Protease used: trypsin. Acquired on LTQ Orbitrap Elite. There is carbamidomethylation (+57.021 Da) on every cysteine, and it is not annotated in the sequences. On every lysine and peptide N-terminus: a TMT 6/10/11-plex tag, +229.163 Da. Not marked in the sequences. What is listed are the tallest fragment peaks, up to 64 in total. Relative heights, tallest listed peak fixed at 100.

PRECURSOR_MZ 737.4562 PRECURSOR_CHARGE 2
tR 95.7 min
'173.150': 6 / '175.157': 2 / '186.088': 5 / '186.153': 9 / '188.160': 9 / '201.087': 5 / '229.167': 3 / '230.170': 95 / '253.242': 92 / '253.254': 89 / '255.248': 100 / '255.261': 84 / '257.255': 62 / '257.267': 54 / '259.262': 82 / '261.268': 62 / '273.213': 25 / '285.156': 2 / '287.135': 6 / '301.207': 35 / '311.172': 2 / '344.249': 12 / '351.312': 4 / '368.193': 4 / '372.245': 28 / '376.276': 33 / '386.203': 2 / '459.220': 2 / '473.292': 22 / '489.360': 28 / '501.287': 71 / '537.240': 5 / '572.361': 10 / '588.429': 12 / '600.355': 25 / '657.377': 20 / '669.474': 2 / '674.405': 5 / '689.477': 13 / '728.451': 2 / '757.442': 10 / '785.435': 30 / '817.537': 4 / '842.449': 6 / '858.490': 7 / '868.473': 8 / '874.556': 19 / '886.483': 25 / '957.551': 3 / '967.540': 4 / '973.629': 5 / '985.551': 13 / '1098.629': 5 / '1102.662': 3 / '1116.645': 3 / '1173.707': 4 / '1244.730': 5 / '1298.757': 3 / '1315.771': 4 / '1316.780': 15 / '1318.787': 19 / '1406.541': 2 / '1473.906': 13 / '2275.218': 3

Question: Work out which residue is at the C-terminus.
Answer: K (lysine).

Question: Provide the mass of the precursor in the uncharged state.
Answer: Take the m/z, subtract 1.00728, multiply what remains by 2, and you get 1472.898 Da.

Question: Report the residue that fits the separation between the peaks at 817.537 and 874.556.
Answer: Peak-to-peak difference 57.019; matches glycine (G), residue mass 57.021.

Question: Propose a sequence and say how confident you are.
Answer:
1. AAEVGQTVLK (99%)

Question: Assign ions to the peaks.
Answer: 376.276 y1 | 489.360 y2 | 588.429 y3 | 689.477 y4 | 817.537 y5 | 874.556 y6 | 973.629 y7 | 1102.662 y8 | 1173.707 y9 | 301.207 b1 | 372.245 b2 | 501.287 b3 | 600.355 b4 | 657.377 b5 | 785.435 b6 | 886.483 b7 | 985.551 b8 | 1098.629 b9 | 868.473 b7-18 | 967.540 b8-18 | 273.213 a1 | 344.249 a2 | 473.292 a3 | 572.361 a4 | 757.442 a6 | 858.490 a7 | 957.551 a8 | 728.451 parent-18^2 | 1473.906 parent | 285.156 int VGQ | 287.135 int GQT | 386.203 int VGQT | 230.170 cleaved tag

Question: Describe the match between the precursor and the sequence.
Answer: The m/z calculates to 737.4557, so the error is +0.7 ppm.

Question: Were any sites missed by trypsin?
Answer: None present.

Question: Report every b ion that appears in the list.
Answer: b1, b2, b3, b4, b5, b6, b7, b8 and b9.